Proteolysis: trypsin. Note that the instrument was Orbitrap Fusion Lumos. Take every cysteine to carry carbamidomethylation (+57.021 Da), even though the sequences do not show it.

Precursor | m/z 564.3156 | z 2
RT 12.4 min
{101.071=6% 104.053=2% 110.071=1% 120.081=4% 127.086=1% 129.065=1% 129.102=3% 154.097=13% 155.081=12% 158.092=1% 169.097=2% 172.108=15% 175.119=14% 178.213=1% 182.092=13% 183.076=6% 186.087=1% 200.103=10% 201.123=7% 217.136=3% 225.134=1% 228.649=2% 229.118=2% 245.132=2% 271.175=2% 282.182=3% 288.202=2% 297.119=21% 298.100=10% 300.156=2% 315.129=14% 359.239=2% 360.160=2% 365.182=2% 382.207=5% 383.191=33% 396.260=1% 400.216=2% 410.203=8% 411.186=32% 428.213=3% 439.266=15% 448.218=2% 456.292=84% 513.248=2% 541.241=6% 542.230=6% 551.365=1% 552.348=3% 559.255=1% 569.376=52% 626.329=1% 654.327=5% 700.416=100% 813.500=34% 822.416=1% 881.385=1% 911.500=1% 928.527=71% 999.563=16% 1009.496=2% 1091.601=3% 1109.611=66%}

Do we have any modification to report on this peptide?
Nope.

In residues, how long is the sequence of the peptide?
The peptide has 10 residues.

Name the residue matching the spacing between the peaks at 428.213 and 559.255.
Spacing 131.042 -> methionine (M), residue mass 131.040.

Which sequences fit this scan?
QADIMLPALR - 0.99

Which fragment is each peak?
{"175.119": "y1", "288.202": "y2", "359.239": "y3", "456.292": "y4", "569.376": "y5", "700.416": "y6", "813.500": "y7", "928.527": "y8", "999.563": "y9", "200.103": "b2", "315.129": "b3", "428.213": "b4", "559.255": "b5", "158.092": "y1-NH3", "271.175": "y2-NH3", "439.266": "y4-NH3", "552.348": "y5-NH3", "911.500": "y8-NH3", "182.092": "b2-H2O", "183.076": "b2-NH3", "297.119": "b3-H2O", "298.100": "b3-NH3", "410.203": "b4-H2O", "411.186": "b4-NH3", "541.241": "b5-H2O", "542.230": "b5-NH3", "654.327": "b6-H2O", "822.416": "b8-H2O", "101.071": "a1", "172.108": "a2", "400.216": "a4", "169.097": "internal-PA", "201.123": "internal-DI-CO", "217.136": "internal-IM-CO", "229.118": "internal-DI", "245.132": "internal-IM", "282.182": "internal-LPA", "300.156": "internal-ADI", "360.160": "internal-DIM", "104.053": "Imm-M"}

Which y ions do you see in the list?
y1, y2, y3, y4, y5, y6, y7, y8 and y9.

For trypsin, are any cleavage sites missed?
The peptide contains none.

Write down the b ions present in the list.
b2, b3, b4 and b5.